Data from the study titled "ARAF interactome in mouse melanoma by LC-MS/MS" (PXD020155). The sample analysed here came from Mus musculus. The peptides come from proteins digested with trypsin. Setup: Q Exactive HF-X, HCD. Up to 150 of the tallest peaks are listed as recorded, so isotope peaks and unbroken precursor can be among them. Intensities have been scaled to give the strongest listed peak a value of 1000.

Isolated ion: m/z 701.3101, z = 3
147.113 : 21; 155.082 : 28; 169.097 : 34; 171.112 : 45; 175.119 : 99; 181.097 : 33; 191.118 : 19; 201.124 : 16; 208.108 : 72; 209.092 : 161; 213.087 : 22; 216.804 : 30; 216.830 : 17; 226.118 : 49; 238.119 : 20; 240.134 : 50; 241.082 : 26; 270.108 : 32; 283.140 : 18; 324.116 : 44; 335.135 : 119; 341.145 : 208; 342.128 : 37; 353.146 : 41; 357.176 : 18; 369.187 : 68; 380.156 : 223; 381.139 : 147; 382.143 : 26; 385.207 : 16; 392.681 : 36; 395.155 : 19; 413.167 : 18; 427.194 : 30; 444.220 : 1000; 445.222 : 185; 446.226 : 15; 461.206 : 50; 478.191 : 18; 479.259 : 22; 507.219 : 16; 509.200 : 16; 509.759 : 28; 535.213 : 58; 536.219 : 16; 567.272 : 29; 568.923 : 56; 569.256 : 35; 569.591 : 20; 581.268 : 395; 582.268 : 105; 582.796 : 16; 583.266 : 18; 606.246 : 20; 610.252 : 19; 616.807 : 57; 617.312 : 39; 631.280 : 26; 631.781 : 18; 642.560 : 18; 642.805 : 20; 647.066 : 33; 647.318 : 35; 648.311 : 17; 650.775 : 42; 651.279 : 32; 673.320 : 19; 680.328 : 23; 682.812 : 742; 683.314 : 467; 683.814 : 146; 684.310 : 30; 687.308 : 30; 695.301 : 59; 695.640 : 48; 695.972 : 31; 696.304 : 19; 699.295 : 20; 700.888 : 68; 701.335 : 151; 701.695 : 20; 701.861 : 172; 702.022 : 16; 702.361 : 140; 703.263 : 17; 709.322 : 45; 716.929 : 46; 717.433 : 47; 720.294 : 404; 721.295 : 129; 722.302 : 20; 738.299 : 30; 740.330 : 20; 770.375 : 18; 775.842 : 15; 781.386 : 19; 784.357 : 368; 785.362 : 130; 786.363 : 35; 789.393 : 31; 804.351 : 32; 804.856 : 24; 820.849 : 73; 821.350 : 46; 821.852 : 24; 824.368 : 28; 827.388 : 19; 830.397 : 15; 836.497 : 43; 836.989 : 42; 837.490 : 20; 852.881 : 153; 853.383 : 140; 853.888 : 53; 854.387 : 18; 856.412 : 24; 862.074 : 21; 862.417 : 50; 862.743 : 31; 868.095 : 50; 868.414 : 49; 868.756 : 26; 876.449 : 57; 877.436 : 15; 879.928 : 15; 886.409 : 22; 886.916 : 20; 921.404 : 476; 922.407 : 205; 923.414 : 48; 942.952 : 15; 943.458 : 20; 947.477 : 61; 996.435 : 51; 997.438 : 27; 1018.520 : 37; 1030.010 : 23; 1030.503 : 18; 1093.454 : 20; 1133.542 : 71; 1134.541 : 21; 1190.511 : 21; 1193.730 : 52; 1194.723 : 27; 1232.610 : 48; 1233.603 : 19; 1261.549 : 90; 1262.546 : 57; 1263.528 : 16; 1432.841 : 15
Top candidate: QPGDPGADPRDPDPGADPGDR, high
Modifications: none | Chemical formula: C85H128N28O35 | Protein match: A-kinase anchoring protein 17A (Akap17a, A0AAA9WW07) | Position in protein: 502-522 | Taxon: Mus musculus | Neutral mass: 2100.908 Da | Residues whose order the peaks leave open: Q1-P2, P9-D11, P12-D13, G15-D17, P18-D20
Ions assigned: y4 at 444.220, y13++ at 682.812, y13++ isotope at 683.314, b8-H2O at 720.294, internal-PRDPD at 581.268, y8 at 784.357, b4-H2O at 380.156, internal-DPGA at 341.145, y4 isotope at 445.222, b2-NH3 at 209.092, y17++ at 852.881, b4-NH3 at 381.139, y13++ 2nd isotope at 683.814, y17++ isotope at 853.383, y8 isotope at 785.362, b8-H2O isotope at 721.295, internal-PRDPD isotope at 582.268, y1 at 175.119, b17-H2O++ at 820.849, b2-H2O at 208.108, internal-DPR at 369.187, parent-H2O+++ at 695.301, b6-NH3 at 535.213, y17++ 2nd isotope at 853.888, y10 at 996.435, b2 at 226.118, parent-H2O+++ isotope at 695.640, b17-H2O++ isotope at 821.350, b13-H2O++ at 650.775, y8++ at 392.681, y8 2nd isotope at 786.363, internal-PGD at 270.108, y16++ at 804.351, b13-H2O++ isotope at 651.279, parent-H2O+++ 2nd isotope at 695.972, y7 at 687.308, y13++ 3rd isotope at 684.310, b8 at 738.299, y4-NH3 at 427.194, internal-PG at 155.082, y10 isotope at 997.438, b4-NH3 isotope at 382.143, b17-H2O++ 2nd isotope at 821.852, y16++ isotope at 804.856, internal-DP at 213.087, b8-H2O 2nd isotope at 722.302, y14++ at 740.330, y11-H2O at 1093.454, b7-NH3 at 606.246, parent-H2O+++ 3rd isotope at 696.304, b3 at 283.140, y17++ 3rd isotope at 854.387, b5-NH3 at 478.191, internal-PRDPD 2nd isotope at 583.266, b6-NH3 isotope at 536.219, y4 2nd isotope at 446.226, y15++ at 775.842